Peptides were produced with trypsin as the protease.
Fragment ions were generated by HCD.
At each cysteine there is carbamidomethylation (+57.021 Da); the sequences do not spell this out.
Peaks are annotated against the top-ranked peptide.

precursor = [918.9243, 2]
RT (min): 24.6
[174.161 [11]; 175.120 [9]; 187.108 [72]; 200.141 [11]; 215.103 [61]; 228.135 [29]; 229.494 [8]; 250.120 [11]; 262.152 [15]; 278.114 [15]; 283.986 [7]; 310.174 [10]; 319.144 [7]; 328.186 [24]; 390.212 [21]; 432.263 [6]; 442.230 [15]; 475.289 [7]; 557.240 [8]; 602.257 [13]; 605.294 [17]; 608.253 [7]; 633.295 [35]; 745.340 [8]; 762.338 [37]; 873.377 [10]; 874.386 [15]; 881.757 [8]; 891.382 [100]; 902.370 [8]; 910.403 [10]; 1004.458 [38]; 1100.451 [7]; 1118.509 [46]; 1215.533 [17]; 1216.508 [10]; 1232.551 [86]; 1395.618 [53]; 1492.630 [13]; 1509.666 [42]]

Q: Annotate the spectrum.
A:
ion	m/z
y1 +R	175.120
y2 +S	262.152
y3 +Q	390.212
y5 +NE	633.295
y6 +E	762.338
y7 +E	891.382
y8 +I	1004.458
y9 +N	1118.509
y10 +N	1232.551
y11 +Y	1395.618
y12 +N	1509.666
b2 +DV	215.103
b3 +L	328.186
b4 +N	442.230
b5 +Y	605.294
y7-H2O	873.377
y10-NH3	1215.533
y12-NH3	1492.630
b3-H2O	310.174
a2	187.108
parent-NH3++	910.403
internal-LN-CO	200.141
internal-LN	228.135
internal-NY-CO	250.120
internal-NY	278.114

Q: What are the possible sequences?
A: DVLNYNNIEENEQSR - 0.99